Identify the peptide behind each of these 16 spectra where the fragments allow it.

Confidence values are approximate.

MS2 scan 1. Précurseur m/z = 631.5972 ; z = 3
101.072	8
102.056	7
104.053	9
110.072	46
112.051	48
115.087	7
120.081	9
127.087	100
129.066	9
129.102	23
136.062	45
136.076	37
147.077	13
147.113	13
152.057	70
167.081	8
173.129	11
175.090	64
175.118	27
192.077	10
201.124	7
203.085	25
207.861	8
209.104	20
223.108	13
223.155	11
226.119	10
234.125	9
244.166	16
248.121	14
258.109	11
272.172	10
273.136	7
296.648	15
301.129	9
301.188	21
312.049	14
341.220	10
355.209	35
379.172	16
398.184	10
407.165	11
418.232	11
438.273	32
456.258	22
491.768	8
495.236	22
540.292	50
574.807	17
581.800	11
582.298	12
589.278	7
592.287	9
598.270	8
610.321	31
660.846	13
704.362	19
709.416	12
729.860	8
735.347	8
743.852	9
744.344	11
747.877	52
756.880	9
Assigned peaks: 175.118 [y1 +R]; 272.172 [y2 +P]; 456.258 [y4 +PS]; 709.416 [y6 +PR]; 355.209 [y6^2+]; 589.278 [y10^2+]; 203.085 [b2 +AM]; 418.232 [y8-H3PO4^2+]; 491.768 [y9-H3PO4^2+]; 540.292 [y10-H3PO4^2+]; 175.090 [a2]; 104.053 [imm. M]; 120.081 [imm. F]
Sequence: AMSSTAS[+79.9663]PFGS[+79.9663]PRPSPR, probability 0.45; or AMS[+79.9663]STASPFGS[+79.9663]PRPSPR, probability 0.25; or AMSS[+79.9663]TASPFGS[+79.9663]PRPSPR, probability 0.15; or AMSST[+79.9663]ASPFGS[+79.9663]PRPSPR, probability 0.15
Too few site-determining ions to place the modification firmly.

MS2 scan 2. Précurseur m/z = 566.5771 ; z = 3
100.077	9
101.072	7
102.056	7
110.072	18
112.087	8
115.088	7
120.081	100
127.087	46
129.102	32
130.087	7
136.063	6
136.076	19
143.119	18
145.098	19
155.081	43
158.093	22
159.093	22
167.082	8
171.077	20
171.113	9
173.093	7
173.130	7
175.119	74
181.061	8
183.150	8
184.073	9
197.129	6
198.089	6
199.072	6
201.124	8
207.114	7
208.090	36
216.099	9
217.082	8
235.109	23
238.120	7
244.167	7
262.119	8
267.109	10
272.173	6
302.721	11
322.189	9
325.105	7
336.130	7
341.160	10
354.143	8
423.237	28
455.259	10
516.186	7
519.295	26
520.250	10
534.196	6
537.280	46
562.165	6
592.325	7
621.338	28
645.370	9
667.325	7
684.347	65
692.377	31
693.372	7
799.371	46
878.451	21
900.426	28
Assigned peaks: 175.119 [y1 +R]; 322.189 [y2 +F]; 423.237 [y3 +T]; 537.280 [y4 +N]; 684.347 [y5 +F]; 799.371 [y6 +D]; 900.426 [y7 +T]; 216.099 [b2 +QS]; 158.093 [y1-NH3]; 520.250 [y4-NH3]; 667.325 [y5-NH3]; 198.089 [b2-H2O]; 199.072 [b2-NH3]; 101.072 [a1]; 217.082 [int. TD]; 262.119 [int. FN]; 112.087 [imm. R-NH3]; 120.081 [imm. F]
Sequence: QSSNTS[+79.9663]LTDFNTFR, probability 0.40; or QSS[+79.9663]NTSLTDFNTFR, probability 0.35; or QSSNT[+79.9663]SLTDFNTFR, probability 0.25
Too few site-determining ions to place the modification firmly.

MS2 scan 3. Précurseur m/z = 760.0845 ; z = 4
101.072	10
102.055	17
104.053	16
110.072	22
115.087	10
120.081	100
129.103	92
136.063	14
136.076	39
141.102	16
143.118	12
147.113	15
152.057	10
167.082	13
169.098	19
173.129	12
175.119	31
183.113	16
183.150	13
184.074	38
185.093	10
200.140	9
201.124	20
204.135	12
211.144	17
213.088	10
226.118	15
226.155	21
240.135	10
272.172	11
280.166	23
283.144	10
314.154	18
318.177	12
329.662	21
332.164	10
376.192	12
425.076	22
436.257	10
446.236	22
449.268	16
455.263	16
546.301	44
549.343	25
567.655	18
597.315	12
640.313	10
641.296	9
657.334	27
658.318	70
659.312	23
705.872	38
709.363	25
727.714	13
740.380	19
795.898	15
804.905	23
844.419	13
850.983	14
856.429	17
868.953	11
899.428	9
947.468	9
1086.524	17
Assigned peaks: 175.119 [y1 +R]; 376.192 [y3 +SN]; 546.301 [y5 +GL]; 709.363 [y6 +Y]; 856.429 [y7 +F]; 1086.524 [y9 +TE]; 657.334 [y12^2+ +GAV]; 899.428 [b8-H3PO4]; 102.055 [a1]; 101.072 [imm. Q]; 120.081 [imm. F]; 136.076 [imm. Y]
Sequence: ERAES[+79.9663]ESKPSGDQDQGAVTEFYGLSNR, probability 0.45; or ERAESES[+79.9663]KPSGDQDQGAVTEFYGLSNR, probability 0.30; or ERAESESKPS[+79.9663]GDQDQGAVTEFYGLSNR, probability 0.10
Too few site-determining ions to place the modification firmly.

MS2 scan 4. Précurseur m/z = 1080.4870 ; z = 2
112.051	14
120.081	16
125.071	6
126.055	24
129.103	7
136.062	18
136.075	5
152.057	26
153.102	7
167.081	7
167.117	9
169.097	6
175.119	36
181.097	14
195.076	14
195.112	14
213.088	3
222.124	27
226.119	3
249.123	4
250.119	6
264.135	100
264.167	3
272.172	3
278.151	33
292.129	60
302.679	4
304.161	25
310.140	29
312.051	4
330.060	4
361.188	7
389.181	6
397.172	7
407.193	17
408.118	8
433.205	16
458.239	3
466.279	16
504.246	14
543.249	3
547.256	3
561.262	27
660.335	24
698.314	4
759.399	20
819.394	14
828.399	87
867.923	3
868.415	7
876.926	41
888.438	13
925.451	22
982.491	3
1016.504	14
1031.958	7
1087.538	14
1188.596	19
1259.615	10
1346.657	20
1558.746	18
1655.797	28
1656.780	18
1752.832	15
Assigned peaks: 175.119 [y1 +R]; 304.161 [y2 +E]; 433.205 [y3 +E]; 561.262 [y4 +Q]; 660.335 [y5 +V]; 759.399 [y6 +V]; 888.438 [y7 +E]; 1016.504 [y8 +Q]; 1087.538 [y9 +A]; 1188.596 [y10 +T]; 1259.615 [y11 +A]; 1346.657 [y12 +S]; 1558.746 [y14 +PD]; 1655.797 [y15 +P]; 828.399 [y15^2+]; 1752.832 [y16 +P]; 876.926 [y16^2+]; 925.451 [y17^2+ +P]; 408.118 [b3 +[+42.0106]-ST[+79.9663]P]; 543.249 [y4-H2O]; 819.394 [y15-H2O^2+]; 867.923 [y16-H2O^2+]; 868.415 [y16-NH3^2+]; 213.088 [b2-H3PO4]; 310.140 [b3-H3PO4]; 407.193 [b4-H3PO4]; 504.246 [b5-H3PO4]; 167.117 [int. PP-CO]; 195.112 [int. PP]; 397.172 [int. PPDS]
Sequence: [+42.0106]-ST[+79.9663]PPPPDSATAQEVVQEER, probability 0.65; or [+42.0106]-S[+79.9663]TPPPPDSATAQEVVQEER, probability 0.20
Too few site-determining ions to place the modification firmly.

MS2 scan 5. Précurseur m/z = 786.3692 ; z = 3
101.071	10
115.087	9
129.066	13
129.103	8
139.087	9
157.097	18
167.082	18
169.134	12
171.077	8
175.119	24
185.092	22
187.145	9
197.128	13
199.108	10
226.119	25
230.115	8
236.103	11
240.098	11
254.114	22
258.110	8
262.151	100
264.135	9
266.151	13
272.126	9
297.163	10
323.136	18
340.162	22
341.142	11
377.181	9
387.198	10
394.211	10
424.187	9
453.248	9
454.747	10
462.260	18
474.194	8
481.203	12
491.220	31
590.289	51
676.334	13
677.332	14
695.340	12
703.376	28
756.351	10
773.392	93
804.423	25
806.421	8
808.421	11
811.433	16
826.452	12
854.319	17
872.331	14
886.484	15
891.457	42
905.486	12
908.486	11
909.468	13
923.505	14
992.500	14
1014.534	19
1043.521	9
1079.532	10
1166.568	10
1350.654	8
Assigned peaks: 175.119 [y1 +R]; 262.151 [y2 +S]; 377.181 [y3 +D]; 491.220 [y4 +N]; 590.289 [y5 +V]; 703.376 [y6 +L]; 804.423 [y7 +T]; 891.457 [y8 +S]; 992.500 [y9 +T]; 1079.532 [y10 +S]; 1166.568 [y11 +S]; 1350.654 [y13 +PS]; 474.194 [y4-NH3]; 695.340 [b7-H3PO4]; 808.421 [b8-H3PO4]; 909.468 [b9-H3PO4]; 254.114 [int. PSS-H2O]; 272.126 [int. PSS]; 101.071 [imm. Q]
Sequence: EATQS[+79.9663]PVLTPSSSTSTLVNDSR, probability 0.80; or EAT[+79.9663]QSPVLTPSSSTSTLVNDSR, probability 0.10; or EATQSPVLT[+79.9663]PSSSTSTLVNDSR, probability 0.05
Too few site-determining ions to place the modification firmly.

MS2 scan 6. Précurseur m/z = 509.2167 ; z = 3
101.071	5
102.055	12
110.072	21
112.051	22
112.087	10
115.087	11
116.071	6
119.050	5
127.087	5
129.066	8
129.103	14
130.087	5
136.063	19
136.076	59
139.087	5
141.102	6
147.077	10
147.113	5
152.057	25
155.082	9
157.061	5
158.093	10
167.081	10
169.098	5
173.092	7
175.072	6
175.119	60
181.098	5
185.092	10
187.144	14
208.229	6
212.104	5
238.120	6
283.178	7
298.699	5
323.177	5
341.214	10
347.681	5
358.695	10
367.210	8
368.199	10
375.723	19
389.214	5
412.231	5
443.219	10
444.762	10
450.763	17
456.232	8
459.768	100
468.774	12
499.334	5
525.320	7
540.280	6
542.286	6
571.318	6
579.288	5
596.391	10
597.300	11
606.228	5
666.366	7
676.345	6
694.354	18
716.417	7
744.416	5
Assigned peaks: 175.119 [y1 +R]; 443.219 [y3 +HM]; 542.286 [y4 +V]; 158.093 [y1-NH3]; 212.104 [b3-H3PO4]; 115.087 [a2]; 110.072 [imm. H]; 112.087 [imm. R-NH3]
Sequence: AAS[+79.9663]PTSSNSTVHMR, probability 0.75; or AASPTSSNS[+79.9663]TVHMR, probability 0.05
Too few site-determining ions to place the modification firmly.

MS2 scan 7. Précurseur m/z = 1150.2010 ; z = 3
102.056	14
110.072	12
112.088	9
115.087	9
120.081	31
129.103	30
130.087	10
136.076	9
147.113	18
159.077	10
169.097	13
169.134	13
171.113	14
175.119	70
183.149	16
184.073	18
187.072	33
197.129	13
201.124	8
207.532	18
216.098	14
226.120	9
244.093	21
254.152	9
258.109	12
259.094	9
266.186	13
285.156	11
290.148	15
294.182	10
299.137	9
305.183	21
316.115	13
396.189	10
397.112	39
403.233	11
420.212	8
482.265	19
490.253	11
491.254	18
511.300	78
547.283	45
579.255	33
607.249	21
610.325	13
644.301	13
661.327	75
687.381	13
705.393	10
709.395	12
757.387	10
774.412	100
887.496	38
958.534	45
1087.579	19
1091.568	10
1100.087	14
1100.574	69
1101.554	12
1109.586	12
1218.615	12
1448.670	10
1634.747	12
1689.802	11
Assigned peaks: 175.119 [y1 +R]; 290.148 [y2 +D]; 403.233 [y3 +L]; 547.283 [y5 +GS]; 661.327 [y6 +N]; 774.412 [y7 +L]; 887.496 [y8 +I]; 958.534 [y9 +A]; 1087.579 [y10 +E]; 1218.615 [y11 +M]; 1448.670 [y13 +DD]; 1634.747 [y15 +GE]; 216.098 [b2 +NT]; 397.112 [b3 +T[+79.9663]]; 607.249 [b5 +PL]; 644.301 [y6-NH3]; 757.387 [y7-NH3]; 299.137 [b3-H3PO4]; 396.189 [b4-H3PO4]; 705.393 [b7-H3PO4]; 579.255 [a5]; 159.077 [int. GE-CO]; 169.134 [int. PV-CO]; 171.113 [int. GL]; 187.072 [int. GE]; 197.129 [int. PV]; 201.124 [int. SL]; 244.093 [int. DQ]; 254.152 [int. PVG]; 258.109 [int. AGE]; 259.094 [int. EE]; 285.156 [int. LNG]; 316.115 [int. GEE]; 482.265 [int. PVGLD]; 102.056 [imm. E]; 112.088 [imm. R-NH3]
Sequence: NTT[+79.9663]PLPVGLDQVAGEELGEDDMEAILNGSLDR, probability 0.95

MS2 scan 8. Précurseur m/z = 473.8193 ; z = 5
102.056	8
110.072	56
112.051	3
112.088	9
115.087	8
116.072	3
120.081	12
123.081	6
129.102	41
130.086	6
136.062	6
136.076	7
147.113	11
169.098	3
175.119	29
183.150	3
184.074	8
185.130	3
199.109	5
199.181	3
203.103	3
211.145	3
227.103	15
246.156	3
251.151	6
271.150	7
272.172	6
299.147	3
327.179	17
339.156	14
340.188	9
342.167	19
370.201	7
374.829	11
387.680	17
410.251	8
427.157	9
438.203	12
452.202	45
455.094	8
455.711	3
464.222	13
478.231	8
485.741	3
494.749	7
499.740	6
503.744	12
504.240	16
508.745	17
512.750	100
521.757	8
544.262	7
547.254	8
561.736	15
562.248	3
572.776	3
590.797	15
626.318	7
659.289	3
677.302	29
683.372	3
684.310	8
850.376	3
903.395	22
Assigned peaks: 175.119 [y1 +R]; 478.231 [y4 +SSE]; 561.736 [y9^2+]; 374.829 [y9^3+]; 251.151 [b2 +HL]; 677.302 [b6]; 339.156 [b6^2+]; 387.680 [b7^2+ +P]; 903.395 [b8 +E]; 452.202 [b8^2+]; 508.745 [b9^2+ +L]; 544.262 [b10^2+ +A]; 572.776 [b11^2+ +G]; 547.254 [y5-H3PO4]; 684.310 [y6-H3PO4]; 464.222 [y8-H3PO4^2+]; 512.750 [y9-H3PO4^2+]; 590.797 [y11-H3PO4^2+]; 626.318 [y12-H3PO4^2+]; 370.201 [b3-H2O]; 659.289 [b6-H2O]; 499.740 [b9-H2O^2+]; 185.130 [int. LA]; 199.109 [int. PE-CO]; 227.103 [int. PE]; 340.188 [int. PEL]; 427.157 [int. HSSD]; 102.056 [imm. E]; 110.072 [imm. H]; 112.088 [imm. R-NH3]
Sequence: HLHSSDPELAGVPSRHS[+79.9663]SSER, probability 0.75; or HLHSSDPELAGVPS[+79.9663]RHSSSER, probability 0.10; or HLHSSDPELAGVPSRHSS[+79.9663]SER, probability 0.05; or HLHSSDPELAGVPSRHSSS[+79.9663]ER, probability 0.05
Too few site-determining ions to place the modification firmly.

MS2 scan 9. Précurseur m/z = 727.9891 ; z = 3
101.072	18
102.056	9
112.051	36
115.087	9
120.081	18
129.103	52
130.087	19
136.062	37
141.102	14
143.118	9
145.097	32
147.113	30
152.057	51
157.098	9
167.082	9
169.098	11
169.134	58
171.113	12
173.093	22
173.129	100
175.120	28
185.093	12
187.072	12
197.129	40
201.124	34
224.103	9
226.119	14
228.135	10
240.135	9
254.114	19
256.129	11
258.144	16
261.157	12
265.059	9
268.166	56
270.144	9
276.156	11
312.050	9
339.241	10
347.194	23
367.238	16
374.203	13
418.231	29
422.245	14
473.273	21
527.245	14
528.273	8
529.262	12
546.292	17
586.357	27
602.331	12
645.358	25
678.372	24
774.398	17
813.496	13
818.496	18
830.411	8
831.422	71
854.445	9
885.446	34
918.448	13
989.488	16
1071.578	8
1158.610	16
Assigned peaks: 147.113 [y1 +K]; 276.156 [y2 +E]; 347.194 [y3 +A]; 418.231 [y4 +A]; 546.292 [y5 +Q]; 645.358 [y6 +V]; 774.398 [y7 +E]; 831.422 [y8 +G]; 173.093 [b2 +TA]; 270.144 [b3 +P]; 129.103 [y1-H2O]; 130.087 [y1-NH3]; 258.144 [y2-H2O]; 528.273 [y5-H2O]; 529.262 [y5-NH3]; 422.245 [b5-H2O]; 145.097 [a2]; 268.166 [int. APV]; 101.072 [imm. Q]; 102.056 [imm. E]
Sequence: TAPVAVSDNDDS[+79.9663]VGEVQAAEK, probability 0.60; or TAPVAVS[+79.9663]DNDDSVGEVQAAEK, probability 0.35
Too few site-determining ions to place the modification firmly.

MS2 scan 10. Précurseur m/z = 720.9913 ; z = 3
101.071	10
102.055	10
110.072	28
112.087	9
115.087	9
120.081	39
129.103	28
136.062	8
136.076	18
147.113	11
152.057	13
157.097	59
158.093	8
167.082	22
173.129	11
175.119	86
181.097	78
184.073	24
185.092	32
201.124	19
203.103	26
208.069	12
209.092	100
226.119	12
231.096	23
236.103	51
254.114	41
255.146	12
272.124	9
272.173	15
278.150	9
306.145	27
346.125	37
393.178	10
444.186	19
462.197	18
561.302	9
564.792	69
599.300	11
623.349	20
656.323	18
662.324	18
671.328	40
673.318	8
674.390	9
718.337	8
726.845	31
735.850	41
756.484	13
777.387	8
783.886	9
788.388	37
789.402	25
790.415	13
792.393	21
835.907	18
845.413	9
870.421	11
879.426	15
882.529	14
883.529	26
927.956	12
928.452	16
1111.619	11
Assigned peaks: 175.119 [y1 +R]; 788.388 [y6]; 564.792 [y9^2+ +PSR]; 209.092 [b2 +[-17.0265]-QP]; 306.145 [b3 +P]; 393.178 [b4 +S]; 158.093 [y1-NH3]; 673.318 [y5-H2O]; 599.300 [y10-H3PO4^2+]; 671.328 [y12-H3PO4^2+]; 735.850 [y13-H3PO4^2+]; 792.393 [y14-H3PO4^2+]; 835.907 [y15-H3PO4^2+]; 879.426 [y16-H3PO4^2+]; 927.956 [y17-H3PO4^2+]; 462.197 [b5-H2O]; 181.097 [a2]; 278.150 [a3]; 157.097 [int. PS-CO]; 167.082 [int. PS-H2O]; 173.129 [int. SI-CO]; 185.092 [int. PS]; 201.124 [int. SI]; 254.114 [int. PSS-H2O]; 272.124 [int. PSS]; 101.071 [imm. Q]; 102.055 [imm. E]; 110.072 [imm. H]; 112.087 [imm. R-NH3]; 120.081 [imm. F]; 928.452 [y17-H3PO4^2+ iso1]
Sequence: [-17.0265]-QPPSSIEGSS[+79.9663]PSRPTMFHR, probability 0.95

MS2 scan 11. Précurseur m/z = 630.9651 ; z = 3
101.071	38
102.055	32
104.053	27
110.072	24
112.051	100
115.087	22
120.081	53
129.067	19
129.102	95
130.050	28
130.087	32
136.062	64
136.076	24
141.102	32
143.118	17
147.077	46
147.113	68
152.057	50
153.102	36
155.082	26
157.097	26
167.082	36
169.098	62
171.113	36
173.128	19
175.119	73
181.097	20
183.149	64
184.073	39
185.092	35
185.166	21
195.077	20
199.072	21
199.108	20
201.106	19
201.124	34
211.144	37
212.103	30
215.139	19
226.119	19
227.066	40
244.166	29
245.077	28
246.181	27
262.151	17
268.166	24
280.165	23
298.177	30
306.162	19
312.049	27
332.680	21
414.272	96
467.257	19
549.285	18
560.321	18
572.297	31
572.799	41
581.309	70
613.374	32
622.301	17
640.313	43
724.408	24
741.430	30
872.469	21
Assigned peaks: 147.113 [y1 +K]; 246.181 [y2 +V]; 414.272 [y4 +PA]; 613.374 [y6 +AQ]; 741.430 [y7 +Q]; 872.469 [y8 +M]; 129.067 [b2 +AG]; 129.102 [y1-H2O]; 130.087 [y1-NH3]; 724.408 [y7-NH3]; 212.103 [b3-H3PO4]; 640.313 [b7-H3PO4]; 101.071 [a2]; 268.166 [int. PAV]; 280.165 [int. PIS-H2O]; 298.177 [int. PIS]; 104.053 [imm. M]
Sequence: AGT[+79.9663]PISMPSPMQAQPAVK, probability 0.50; or AGTPISMPS[+79.9663]PMQAQPAVK, probability 0.25; or AGTPIS[+79.9663]MPSPMQAQPAVK, probability 0.20
Too few site-determining ions to place the modification firmly.

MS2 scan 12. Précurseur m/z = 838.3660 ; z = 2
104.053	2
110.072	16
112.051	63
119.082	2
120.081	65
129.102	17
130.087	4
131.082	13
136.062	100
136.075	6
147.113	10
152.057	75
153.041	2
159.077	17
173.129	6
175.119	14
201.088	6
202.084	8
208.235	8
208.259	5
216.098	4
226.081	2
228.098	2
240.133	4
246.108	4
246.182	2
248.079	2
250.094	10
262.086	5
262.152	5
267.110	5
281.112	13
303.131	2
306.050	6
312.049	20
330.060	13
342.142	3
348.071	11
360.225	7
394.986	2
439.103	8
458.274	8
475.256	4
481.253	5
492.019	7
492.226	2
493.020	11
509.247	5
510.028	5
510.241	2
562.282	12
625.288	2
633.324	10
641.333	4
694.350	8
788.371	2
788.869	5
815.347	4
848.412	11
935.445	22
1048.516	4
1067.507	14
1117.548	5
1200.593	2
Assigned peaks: 147.113 [y1 +K]; 246.182 [y2 +V]; 360.225 [y3 +N]; 475.256 [y4 +D]; 562.282 [y5 +S]; 633.324 [y6 +A]; 848.412 [y8 +SQ]; 935.445 [y9 +S]; 159.077 [b2 +SA]; 246.108 [b3 +S]; 129.102 [y1-H2O]; 130.087 [y1-NH3]; 1117.548 [y11-H3PO4]; 228.098 [b3-H2O]; 342.142 [b4-H2O]; 131.082 [a2]
Sequence: SASNTS[+79.9663]LSSQASDNVK, probability 0.80; or SASNT[+79.9663]SLSSQASDNVK, probability 0.15
Too few site-determining ions to place the modification firmly.

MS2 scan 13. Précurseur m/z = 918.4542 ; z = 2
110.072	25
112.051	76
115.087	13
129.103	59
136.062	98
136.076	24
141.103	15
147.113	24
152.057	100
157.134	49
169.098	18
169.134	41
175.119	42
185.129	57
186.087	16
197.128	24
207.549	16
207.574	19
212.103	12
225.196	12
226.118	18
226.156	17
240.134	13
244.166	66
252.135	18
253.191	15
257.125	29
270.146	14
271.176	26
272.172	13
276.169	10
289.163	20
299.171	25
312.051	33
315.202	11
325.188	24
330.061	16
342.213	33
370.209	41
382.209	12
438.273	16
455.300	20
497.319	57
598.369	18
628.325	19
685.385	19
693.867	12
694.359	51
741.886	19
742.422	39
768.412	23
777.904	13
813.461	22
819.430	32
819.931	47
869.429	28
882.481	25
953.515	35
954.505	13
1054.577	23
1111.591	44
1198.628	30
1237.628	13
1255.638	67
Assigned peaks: 147.113 [y1 +K]; 244.166 [y2 +P]; 497.319 [y4 +PR]; 598.369 [y5 +T]; 742.422 [y7 +GS]; 813.461 [y8 +A]; 185.129 [b2 +AL]; 370.209 [b5 +AGG]; 129.103 [y1-H2O]; 226.156 [y2-H2O]; 882.481 [y9-H3PO4]; 953.515 [y10-H3PO4]; 1111.591 [y12-H3PO4]; 1198.628 [y13-H3PO4]; 1255.638 [y14-H3PO4]; 628.325 [y14-H3PO4^2+]; 741.886 [y17-H3PO4^2+]; 157.134 [a2]; 342.213 [a5]; 186.087 [int. AGG]; 299.171 [int. LAGG]
Sequence: ALAGGLGSGTAS[+79.9663]AGSTPRPK, probability 0.98

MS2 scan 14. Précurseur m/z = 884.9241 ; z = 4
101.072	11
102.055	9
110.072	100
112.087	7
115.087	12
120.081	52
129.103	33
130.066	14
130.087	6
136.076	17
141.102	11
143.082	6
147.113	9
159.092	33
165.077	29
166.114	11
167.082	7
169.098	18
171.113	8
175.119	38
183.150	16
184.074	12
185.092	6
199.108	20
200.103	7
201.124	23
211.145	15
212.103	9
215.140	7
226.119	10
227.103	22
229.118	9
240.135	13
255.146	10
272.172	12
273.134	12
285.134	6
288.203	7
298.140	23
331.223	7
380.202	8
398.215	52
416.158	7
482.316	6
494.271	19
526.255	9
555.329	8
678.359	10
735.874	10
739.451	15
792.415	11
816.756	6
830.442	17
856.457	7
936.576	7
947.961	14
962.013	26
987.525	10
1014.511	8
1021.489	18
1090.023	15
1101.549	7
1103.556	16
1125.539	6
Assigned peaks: 175.119 [y1 +R]; 331.223 [y2 +R]; 166.114 [y2^2+]; 987.525 [y8]; 494.271 [y8^2+]; 947.961 [y16^2+]; 1021.489 [y17^2+ +F]; 1090.023 [y18^2+ +H]; 1125.539 [y19^2+ +A]; 1014.511 [y26^3+]; 1101.549 [b10]; 398.215 [b4-H3PO4]; 183.150 [int. PL-CO]; 200.103 [int. AQ]; 211.145 [int. PL]; 215.140 [int. IT]; 285.134 [int. HF]; 101.072 [imm. Q]; 102.055 [imm. E]; 110.072 [imm. H]; 112.087 [imm. R-NH3]; 120.081 [imm. F]; 136.076 [imm. Y]; 159.092 [imm. W]
Sequence: ARTS[+79.9663]PPLLANWAHFTNNTAQYDQAITNERR, probability 0.75; or ART[+79.9663]SPPLLANWAHFTNNTAQYDQAITNERR, probability 0.15
Too few site-determining ions to place the modification firmly.

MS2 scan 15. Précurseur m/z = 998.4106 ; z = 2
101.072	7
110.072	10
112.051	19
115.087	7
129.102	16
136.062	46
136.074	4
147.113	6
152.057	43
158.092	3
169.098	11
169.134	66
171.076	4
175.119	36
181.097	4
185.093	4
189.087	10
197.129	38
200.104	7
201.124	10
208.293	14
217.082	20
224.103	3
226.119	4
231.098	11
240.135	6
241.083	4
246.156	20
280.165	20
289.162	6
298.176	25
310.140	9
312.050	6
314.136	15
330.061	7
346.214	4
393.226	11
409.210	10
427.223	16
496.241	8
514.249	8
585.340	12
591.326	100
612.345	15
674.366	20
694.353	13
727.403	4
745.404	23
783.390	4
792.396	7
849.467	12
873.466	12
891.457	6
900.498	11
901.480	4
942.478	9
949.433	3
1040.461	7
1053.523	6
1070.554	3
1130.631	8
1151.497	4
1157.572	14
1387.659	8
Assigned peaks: 175.119 [y1 +R]; 246.156 [y2 +A]; 393.226 [y3 +F]; 591.326 [y5 +PT]; 217.082 [b2 +SE]; 314.136 [b3 +P]; 514.249 [b5 +VT]; 158.092 [y1-NH3]; 674.366 [y6-H3PO4]; 745.404 [y7-H3PO4]; 873.466 [y9-H3PO4]; 1040.461 [y10-H2O]; 496.241 [b5-H2O]; 189.087 [a2]; 200.104 [int. GAA]; 280.165 [int. PVT-H2O]; 298.176 [int. PVT]; 101.072 [imm. Q]
Sequence: SEPVTES[+79.9663]QSGAAT[+79.9663]PTFAR, probability 0.60; or SEPVTESQS[+79.9663]GAAT[+79.9663]PTFAR, probability 0.30; or SEPVT[+79.9663]ESQSGAAT[+79.9663]PTFAR, probability 0.05
Too few site-determining ions to place the modification firmly.

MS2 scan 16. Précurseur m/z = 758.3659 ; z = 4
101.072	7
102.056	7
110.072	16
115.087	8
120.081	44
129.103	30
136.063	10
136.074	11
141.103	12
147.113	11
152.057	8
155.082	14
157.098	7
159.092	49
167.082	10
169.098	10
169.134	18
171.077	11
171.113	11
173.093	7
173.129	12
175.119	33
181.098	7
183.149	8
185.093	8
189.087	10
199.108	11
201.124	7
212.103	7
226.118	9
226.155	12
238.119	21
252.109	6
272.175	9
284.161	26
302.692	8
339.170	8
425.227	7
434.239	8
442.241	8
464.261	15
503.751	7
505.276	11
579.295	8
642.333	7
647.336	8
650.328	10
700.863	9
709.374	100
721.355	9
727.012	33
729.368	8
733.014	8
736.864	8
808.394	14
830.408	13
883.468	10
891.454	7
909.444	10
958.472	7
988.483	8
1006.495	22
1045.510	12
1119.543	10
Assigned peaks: 175.119 [y1 +R]; 434.239 [y4 +STA]; 505.276 [y5 +A]; 642.333 [y6 +H]; 729.368 [y7 +S]; 830.408 [y8 +T]; 958.472 [y9 +Q]; 1045.510 [y10 +S]; 736.864 [y15^2+]; 189.087 [b2 +TS]; 171.077 [b2-H2O]; 284.161 [b3-H2O]; 425.227 [int. PNGR]; 101.072 [imm. Q]; 110.072 [imm. H]; 159.092 [imm. W]
Sequence: TSLWPNGRPPSIAT[+79.9663]PSATASQTSHASTAR, probability 0.55; or TSLWPNGRPPS[+79.9663]IATPSATASQTSHASTAR, probability 0.20; or TS[+79.9663]LWPNGRPPSIATPSATASQTSHASTAR, probability 0.05
Too few site-determining ions to place the modification firmly.

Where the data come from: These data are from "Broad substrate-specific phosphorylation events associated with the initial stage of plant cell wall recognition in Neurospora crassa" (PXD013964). This sample is of Neurospora crassa origin. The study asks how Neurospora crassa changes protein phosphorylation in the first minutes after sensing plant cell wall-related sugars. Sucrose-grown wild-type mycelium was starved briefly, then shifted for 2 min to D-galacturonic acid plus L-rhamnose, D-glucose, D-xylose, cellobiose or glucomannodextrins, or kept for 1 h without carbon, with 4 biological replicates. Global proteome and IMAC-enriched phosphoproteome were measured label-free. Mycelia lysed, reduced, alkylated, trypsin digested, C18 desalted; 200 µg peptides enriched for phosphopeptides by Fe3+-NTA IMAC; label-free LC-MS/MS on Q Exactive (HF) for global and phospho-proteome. Digestion enzyme: trypsin.